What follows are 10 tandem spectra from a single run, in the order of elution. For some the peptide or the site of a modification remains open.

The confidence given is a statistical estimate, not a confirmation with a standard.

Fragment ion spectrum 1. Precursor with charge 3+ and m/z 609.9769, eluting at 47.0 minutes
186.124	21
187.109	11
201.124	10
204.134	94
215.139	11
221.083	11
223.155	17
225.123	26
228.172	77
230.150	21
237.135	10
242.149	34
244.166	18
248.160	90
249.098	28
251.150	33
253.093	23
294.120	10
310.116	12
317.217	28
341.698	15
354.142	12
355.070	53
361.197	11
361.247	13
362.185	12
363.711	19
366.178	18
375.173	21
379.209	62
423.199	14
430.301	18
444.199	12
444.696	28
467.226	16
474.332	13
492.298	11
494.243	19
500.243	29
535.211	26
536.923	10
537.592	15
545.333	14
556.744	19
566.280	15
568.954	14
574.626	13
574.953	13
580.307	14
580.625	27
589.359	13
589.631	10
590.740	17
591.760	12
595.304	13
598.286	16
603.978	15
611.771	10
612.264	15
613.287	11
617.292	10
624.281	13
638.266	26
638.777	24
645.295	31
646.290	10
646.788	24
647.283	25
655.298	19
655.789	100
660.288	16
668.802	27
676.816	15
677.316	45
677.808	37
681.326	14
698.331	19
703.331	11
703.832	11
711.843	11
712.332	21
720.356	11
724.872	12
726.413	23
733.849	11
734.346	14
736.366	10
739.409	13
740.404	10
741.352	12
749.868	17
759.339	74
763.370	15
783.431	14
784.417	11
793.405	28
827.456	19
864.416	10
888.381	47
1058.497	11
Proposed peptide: LQHLENELTHDIITK with an aluminium ion in place of three protons (+23.958 Da) (unlocalised) (90%)
Species: Homo sapiens
Peak labels: 248.160 (y2) | 361.247 (y3) | 474.332 (y4) | 589.359 (y5) | 726.413 (y6) | 363.711 (y6++) | 827.456 (y7) | 242.149 (b2) | 379.209 (b3) | 492.298 (b4) | 645.295 (b5) | 759.339 (b6) | 888.381 (b7) | 444.696 (b7++) | 677.808 (b11++) | 734.346 (b12++) | 230.150 (y2-H2O) | 225.123 (b2-NH3) | 361.197 (b3-H2O) | 362.185 (b3-NH3) | 611.771 (b10-NH3++) | 668.802 (b11-H2O++) | 603.978 (p-H2O+++) | 354.142 (internal-THD) | 366.178 (internal-HDI) | 467.226 (internal-LTHD)

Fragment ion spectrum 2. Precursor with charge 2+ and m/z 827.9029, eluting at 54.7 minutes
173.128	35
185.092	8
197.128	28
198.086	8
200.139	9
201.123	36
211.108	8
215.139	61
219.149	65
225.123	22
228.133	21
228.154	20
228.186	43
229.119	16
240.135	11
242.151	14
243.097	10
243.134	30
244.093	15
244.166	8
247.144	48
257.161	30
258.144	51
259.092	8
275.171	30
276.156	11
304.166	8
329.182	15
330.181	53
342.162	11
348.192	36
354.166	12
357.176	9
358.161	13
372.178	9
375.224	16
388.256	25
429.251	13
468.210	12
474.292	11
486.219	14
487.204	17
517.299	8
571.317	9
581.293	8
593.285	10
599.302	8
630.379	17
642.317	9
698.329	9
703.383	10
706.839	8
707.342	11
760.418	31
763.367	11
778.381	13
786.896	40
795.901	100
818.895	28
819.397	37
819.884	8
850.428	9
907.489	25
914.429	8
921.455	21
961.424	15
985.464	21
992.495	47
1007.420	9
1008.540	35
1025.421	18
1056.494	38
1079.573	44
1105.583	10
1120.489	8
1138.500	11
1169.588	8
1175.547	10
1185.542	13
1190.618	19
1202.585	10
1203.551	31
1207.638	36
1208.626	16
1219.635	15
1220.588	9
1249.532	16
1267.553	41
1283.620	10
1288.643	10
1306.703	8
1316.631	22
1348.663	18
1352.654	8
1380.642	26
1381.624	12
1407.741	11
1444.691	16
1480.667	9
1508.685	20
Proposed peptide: ELENLAAM[Oxidation]DLELQK and a sodium ion in place of a proton (+21.982 Da), position not fixed by the fragments (90%)
Species: Homo sapiens
Peak labels: 275.171 (y2) | 388.256 (y3) | 517.299 (y4) | 630.379 (y5) | 914.429 (y7) | 985.464 (y8) | 1056.494 (y9) | 1169.588 (y10) | 1283.620 (y11) | 642.317 (y11++) | 706.839 (y12++) | 763.367 (y13++) | 243.134 (b2) | 372.178 (b3) | 486.219 (b4) | 599.302 (b5) | 1025.421 (b9) | 1138.500 (b10) | 1267.553 (b11) | 1380.642 (b12) | 1508.685 (b13) | 257.161 (y2-H2O) | 258.144 (y2-NH3) | 850.428 (y7-CH4SO) | 1105.583 (y10-CH4SO) | 1219.635 (y11-CH4SO) | 1348.663 (y12-CH4SO) | 698.329 (y12-NH3++) | 225.123 (b2-H2O) | 354.166 (b3-H2O) | 468.210 (b4-H2O) | 581.293 (b5-H2O) | 961.424 (b9-CH4SO) | 1007.420 (b9-H2O) | 1120.489 (b10-H2O) | 1203.551 (b11-CH4SO) | 1249.532 (b11-H2O) | 1316.631 (b12-CH4SO) | 1444.691 (b13-CH4SO) | 215.139 (a2) | 795.901 (p-CH4SO++) | 818.895 (p-H2O++) | 819.397 (p-NH3++) | 357.176 (internal-LEN) | 707.342 (y12++ iso1)

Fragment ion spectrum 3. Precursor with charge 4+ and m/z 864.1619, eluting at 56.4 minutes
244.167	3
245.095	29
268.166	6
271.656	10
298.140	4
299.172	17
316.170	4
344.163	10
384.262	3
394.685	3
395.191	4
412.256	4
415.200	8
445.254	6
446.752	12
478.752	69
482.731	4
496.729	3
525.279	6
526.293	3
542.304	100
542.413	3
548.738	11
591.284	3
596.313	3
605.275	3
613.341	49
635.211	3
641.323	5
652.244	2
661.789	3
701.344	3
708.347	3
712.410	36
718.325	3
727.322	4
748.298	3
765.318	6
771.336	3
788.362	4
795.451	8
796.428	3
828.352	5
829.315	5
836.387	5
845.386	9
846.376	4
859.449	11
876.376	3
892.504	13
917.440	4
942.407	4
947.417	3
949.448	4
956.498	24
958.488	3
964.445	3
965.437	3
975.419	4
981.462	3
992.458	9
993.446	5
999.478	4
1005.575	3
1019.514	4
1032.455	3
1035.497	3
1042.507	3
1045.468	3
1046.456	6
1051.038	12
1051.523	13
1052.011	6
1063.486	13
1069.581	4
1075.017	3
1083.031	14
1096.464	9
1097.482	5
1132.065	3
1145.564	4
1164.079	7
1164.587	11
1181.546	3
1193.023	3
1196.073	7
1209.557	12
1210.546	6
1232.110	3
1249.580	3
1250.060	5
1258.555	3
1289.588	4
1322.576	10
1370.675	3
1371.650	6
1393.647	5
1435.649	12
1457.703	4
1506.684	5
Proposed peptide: VQALNDM[Oxidation]GFAPEPAVVM[Dioxidation]GHSGEDLPMVAPGNVR (30%) / VQALNDM[Oxidation]GFAPEPAVVMGHSGEDLPM[Dioxidation]VAPGNVR (5%) / anything else (65%)
The site of the modification is ambiguous.
Peak labels (first sequence): 445.254 (y4) | 542.304 (y5) | 271.656 (y5++) | 613.341 (y6) | 712.410 (y7) | 949.448 (y18++) | 1083.031 (y21++) | 1196.073 (y23++) | 299.172 (b3) | 412.256 (b4) | 526.293 (b5) | 641.323 (b6) | 788.362 (b7) | 845.386 (b8) | 992.458 (b9) | 1063.486 (b10) | 1289.588 (b12) | 525.279 (y5-NH3) | 596.313 (y6-NH3) | 771.336 (b7-NH3) | 828.352 (b8-NH3) | 975.419 (b9-NH3) | 1045.468 (b10-H2O) | 1046.456 (b10-NH3) | 384.262 (a4) | 1035.497 (a10) | 268.166 (internal-PAV) | 298.140 (internal-APE) | 395.191 (internal-APEP)

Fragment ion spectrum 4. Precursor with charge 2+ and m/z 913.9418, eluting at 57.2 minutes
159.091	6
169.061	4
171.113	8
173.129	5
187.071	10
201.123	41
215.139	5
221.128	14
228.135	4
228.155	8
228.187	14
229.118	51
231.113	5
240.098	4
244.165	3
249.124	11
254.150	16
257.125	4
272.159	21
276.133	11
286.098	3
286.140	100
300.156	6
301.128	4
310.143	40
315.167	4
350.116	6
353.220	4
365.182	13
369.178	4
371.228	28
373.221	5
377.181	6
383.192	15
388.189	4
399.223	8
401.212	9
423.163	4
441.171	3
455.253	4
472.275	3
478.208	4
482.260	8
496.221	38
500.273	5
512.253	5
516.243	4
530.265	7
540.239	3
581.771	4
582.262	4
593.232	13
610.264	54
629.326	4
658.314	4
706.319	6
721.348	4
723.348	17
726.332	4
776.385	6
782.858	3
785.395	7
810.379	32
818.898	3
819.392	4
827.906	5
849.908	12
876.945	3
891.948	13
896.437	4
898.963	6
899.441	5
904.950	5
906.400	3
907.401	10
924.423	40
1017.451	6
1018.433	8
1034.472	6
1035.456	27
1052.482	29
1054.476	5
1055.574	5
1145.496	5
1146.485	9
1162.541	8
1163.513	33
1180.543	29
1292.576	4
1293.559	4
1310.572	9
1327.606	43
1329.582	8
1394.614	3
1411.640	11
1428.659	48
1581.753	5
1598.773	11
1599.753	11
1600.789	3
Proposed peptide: VEGLTFQQNSLNWM[Dioxidation]K (90%)
Modified residues: dioxidation on M14
Calculated monoisotopic mass: 1825.8669 Da
Mass error: +1.2 ppm
Matched intensity: 75%
Species: Homo sapiens
Peak labels: 310.143 (y2) | 496.221 (y3) | 610.264 (y4) | 723.348 (y5) | 810.379 (y6) | 924.423 (y7) | 1052.482 (y8) | 1180.543 (y9) | 1327.606 (y10) | 1428.659 (y11) | 1598.773 (y13) | 229.118 (b2) | 286.140 (b3) | 399.223 (b4) | 500.273 (b5) | 478.208 (y3-H2O) | 593.232 (y4-NH3) | 706.319 (y5-NH3) | 907.401 (y7-NH3) | 1034.472 (y8-H2O) | 1035.456 (y8-NH3) | 1163.513 (y9-NH3) | 581.771 (y9-H2O++) | 582.262 (y9-NH3++) | 1310.572 (y10-NH3) | 1411.640 (y11-NH3) | 482.260 (b5-H2O) | 629.326 (b6-H2O) | 201.123 (a2) | 371.228 (a4) | 472.275 (a5) | 169.061 (internal-EG-H2O) | 171.113 (internal-GL) | 187.071 (internal-EG) | 215.139 (internal-LT) | 221.128 (internal-TF-CO) | 228.135 (internal-LN) | 231.113 (internal-TF-H2O) | 249.124 (internal-TF) | 254.150 (internal-GLT-H2O) | 257.125 (internal-QQ) | 272.159 (internal-GLT) | 276.133 (internal-FQ) | 300.156 (internal-EGL) | 301.128 (internal-NW) | 315.167 (internal-NSL) | 350.116 (internal-WM[Dioxidation]) | 377.181 (internal-TFQ) | 159.091 (immonium W)

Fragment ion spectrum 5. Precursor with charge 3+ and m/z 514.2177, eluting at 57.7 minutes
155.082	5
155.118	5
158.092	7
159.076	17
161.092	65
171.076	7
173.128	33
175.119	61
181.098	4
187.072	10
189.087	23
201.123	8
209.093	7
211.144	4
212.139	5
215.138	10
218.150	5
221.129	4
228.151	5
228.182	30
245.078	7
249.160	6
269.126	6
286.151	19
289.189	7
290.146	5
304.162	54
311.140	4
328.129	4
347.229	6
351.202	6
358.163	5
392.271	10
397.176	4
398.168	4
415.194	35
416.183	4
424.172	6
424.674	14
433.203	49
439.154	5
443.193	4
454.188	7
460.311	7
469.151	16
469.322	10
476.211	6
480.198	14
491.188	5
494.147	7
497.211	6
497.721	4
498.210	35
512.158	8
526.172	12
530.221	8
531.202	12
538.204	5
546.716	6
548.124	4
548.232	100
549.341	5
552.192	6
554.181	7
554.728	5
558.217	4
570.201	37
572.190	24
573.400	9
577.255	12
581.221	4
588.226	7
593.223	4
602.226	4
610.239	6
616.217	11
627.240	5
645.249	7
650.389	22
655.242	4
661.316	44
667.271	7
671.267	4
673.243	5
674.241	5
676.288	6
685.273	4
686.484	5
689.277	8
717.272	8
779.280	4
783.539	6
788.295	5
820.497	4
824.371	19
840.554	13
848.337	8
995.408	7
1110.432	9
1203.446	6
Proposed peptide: TSLEDFYLDEER + an aluminium ion in place of three protons (+23.958 Da) (site open) (90%)
Peak labels: 175.119 (y1) | 304.162 (y2) | 433.203 (y3) | 572.190 (y4) | 685.273 (y5) | 848.337 (y6) | 424.674 (y6++) | 995.408 (y7) | 498.210 (y7++) | 1110.432 (y8) | 189.087 (b2) | 158.092 (y1-NH3) | 286.151 (y2-H2O) | 415.194 (y3-H2O) | 554.181 (y4-H2O) | 546.716 (y8-H2O++) | 171.076 (b2-H2O) | 161.092 (a2) | 358.163 (internal-LED)

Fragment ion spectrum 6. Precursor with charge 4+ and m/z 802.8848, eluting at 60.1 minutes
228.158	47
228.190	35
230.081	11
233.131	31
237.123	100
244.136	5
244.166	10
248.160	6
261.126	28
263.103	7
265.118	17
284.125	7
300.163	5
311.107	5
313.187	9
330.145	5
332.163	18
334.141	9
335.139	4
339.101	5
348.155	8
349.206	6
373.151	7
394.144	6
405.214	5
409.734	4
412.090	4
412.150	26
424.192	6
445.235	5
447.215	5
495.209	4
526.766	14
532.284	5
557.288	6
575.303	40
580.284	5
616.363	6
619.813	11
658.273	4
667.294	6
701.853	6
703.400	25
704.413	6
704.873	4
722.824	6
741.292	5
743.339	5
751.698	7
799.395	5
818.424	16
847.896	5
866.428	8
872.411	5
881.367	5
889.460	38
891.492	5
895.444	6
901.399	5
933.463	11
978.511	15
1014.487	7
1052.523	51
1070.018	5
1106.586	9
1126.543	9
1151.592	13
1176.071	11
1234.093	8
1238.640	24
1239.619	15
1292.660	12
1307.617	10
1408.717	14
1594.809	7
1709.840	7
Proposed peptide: TYM[Oxidation]LAFDVNDEK[Carbamidomethyl]NWGLSVYADKPETTK (60%) / anything else (40%)
Peak labels: 248.160 (y2) | 349.206 (y3) | 575.303 (y5) | 703.400 (y6) | 818.424 (y7) | 889.460 (y8) | 445.235 (y8++) | 1052.523 (y9) | 526.766 (y9++) | 1151.592 (y10) | 1238.640 (y11) | 619.813 (y11++) | 1408.717 (y13) | 704.873 (y13++) | 1594.809 (y14) | 532.284 (y14+++) | 1126.543 (y19++) | 1176.071 (y20++) | 895.444 (y23+++) | 265.118 (b2) | 412.150 (b3) | 743.339 (b6) | 557.288 (y5-H2O) | 348.155 (b3-CH4SO) | 394.144 (b3-H2O) | 237.123 (a2) | 233.131 (internal-M[Oxidation]L-CO) | 261.126 (internal-M[Oxidation]L) | 263.103 (internal-FD) | 311.107 (internal-YM[Oxidation]) | 332.163 (internal-M[Oxidation]LA) | 334.141 (internal-AFD) | 424.192 (internal-YM[Oxidation]L)

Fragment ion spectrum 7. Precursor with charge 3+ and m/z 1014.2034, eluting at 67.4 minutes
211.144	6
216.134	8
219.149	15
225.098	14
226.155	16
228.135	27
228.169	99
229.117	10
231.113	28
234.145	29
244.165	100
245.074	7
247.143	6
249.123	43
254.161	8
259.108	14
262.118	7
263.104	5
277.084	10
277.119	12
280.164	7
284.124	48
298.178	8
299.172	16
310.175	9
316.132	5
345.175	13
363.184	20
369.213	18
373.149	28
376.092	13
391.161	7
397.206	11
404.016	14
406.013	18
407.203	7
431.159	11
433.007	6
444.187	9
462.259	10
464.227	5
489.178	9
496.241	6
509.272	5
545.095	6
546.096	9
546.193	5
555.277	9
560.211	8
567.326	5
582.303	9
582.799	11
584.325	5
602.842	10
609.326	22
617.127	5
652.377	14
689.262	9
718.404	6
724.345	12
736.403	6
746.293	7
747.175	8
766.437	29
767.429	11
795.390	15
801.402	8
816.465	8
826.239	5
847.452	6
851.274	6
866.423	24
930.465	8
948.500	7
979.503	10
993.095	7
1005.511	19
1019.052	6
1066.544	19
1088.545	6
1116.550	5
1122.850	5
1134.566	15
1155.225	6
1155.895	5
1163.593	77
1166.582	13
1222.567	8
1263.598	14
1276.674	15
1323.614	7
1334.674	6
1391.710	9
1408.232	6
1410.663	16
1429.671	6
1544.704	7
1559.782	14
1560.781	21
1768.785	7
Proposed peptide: NLAVSQVVHK[Carbamidomethyl]AVLDVFEEGTEASAATAVK (25%) / NLAVSQVVH[Carbamidomethyl]KAVLDVFEEGTEASAATAVK (15%) / anything else (60%)
The site of the modification is ambiguous.
Peak labels (first sequence): 718.404 (y8) | 847.452 (y9) | 948.500 (y10) | 1005.511 (y11) | 1134.566 (y12) | 1263.598 (y13) | 1410.663 (y14) | 228.135 (b2) | 299.172 (b3) | 567.326 (b10++) | 602.842 (b11++) | 652.377 (b12++) | 766.437 (b14++) | 1276.674 (b24++) | 228.169 (y2-H2O) | 1116.550 (y12-H2O)

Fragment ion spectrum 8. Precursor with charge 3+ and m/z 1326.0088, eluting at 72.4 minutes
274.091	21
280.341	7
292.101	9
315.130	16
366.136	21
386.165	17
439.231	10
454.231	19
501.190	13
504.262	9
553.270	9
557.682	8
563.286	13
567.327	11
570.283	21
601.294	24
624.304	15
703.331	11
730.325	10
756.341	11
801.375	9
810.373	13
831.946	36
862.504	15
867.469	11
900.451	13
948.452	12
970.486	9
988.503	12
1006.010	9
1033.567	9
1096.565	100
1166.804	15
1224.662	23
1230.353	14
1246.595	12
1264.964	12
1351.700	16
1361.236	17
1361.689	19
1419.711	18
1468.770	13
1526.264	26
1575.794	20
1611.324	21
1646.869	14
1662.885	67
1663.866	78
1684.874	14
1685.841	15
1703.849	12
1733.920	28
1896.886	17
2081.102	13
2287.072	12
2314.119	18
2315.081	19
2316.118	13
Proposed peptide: AIAANEADAVTLDAGLVYDAYLAPNNLKPVVAEFYGSK, carrying a sodium ion in place of a proton (+21.982 Da) at an undetermined site (40%) / anything else (60%)
Peak labels: 454.231 (y4) | 601.294 (y5) | 801.375 (y7) | 900.451 (y8) | 1096.565 (y10) | 1224.662 (y11) | 1662.885 (y15) | 831.946 (y15++) | 1733.920 (y16) | 867.469 (y16++) | 2081.102 (y19) | 1703.849 (y32++) | 570.283 (b6) | 2314.119 (b23) | 624.304 (b7-NH3) | 315.130 (internal-ANE) | 386.165 (internal-AANE) | 439.231 (internal-PNNL) | 567.327 (internal-PNNLK)

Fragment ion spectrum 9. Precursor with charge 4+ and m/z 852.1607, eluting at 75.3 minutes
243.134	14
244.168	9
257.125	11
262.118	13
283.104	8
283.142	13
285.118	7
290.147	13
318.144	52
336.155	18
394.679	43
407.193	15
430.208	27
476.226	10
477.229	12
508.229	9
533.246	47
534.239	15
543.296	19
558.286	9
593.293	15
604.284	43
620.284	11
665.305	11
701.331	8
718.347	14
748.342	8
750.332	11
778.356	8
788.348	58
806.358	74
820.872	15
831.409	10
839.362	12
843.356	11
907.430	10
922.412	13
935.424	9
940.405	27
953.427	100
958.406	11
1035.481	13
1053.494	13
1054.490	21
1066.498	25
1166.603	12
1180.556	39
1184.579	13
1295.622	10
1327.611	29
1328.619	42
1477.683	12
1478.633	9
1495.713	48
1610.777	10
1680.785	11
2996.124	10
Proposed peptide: ATYATSDFTLLELNNAANPAFNLFW[Oxidation]AGWDR (75%) / anything else (25%)
Peak labels: 290.147 (y2) | 476.226 (y3) | 533.246 (y4) | 604.284 (y5) | 806.358 (y6) | 953.427 (y7) | 1066.498 (y8) | 1180.556 (y9) | 1327.611 (y10) | 1495.713 (y12) | 1680.785 (y14) | 336.155 (b3) | 407.193 (b4) | 958.406 (b9) | 1184.579 (b11) | 788.348 (y6-H2O) | 394.679 (y6-H2O++) | 935.424 (y7-H2O) | 1477.683 (y12-H2O) | 318.144 (b3-H2O) | 839.362 (b8-H2O) | 940.405 (b9-H2O) | 1053.494 (b10-H2O) | 1295.622 (b12-H2O) | 243.134 (internal-LE) | 257.125 (internal-NAA) | 262.118 (internal-FN) | 283.142 (internal-ANP) | 430.208 (internal-NPAF) | 543.296 (internal-PAFNL) | 1328.619 (y10 iso1)

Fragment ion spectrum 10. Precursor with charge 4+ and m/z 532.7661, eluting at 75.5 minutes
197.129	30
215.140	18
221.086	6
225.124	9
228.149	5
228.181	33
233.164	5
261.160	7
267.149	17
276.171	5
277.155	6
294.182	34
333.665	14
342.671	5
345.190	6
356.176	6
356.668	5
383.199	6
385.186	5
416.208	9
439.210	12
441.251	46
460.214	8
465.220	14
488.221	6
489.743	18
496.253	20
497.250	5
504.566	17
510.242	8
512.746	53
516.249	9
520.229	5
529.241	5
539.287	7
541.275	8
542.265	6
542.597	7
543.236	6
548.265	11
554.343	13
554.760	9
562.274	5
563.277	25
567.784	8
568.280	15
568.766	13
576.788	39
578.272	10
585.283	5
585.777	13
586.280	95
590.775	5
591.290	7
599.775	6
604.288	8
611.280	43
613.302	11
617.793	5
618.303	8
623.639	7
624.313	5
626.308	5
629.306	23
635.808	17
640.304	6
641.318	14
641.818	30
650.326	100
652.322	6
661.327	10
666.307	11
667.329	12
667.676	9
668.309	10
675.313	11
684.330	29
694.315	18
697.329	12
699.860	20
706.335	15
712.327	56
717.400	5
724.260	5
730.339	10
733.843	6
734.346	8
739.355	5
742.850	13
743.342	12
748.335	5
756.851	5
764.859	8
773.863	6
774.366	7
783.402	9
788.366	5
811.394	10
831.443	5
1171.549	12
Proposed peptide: unassigned

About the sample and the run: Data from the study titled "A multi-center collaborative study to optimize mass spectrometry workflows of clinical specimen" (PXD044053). Sampled organism(s): Homo sapiens. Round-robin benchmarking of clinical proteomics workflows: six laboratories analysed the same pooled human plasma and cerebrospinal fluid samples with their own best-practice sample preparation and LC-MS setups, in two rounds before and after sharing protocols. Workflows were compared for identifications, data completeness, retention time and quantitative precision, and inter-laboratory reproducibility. enzyme=trypsin. Peptides were fragmented with HCD.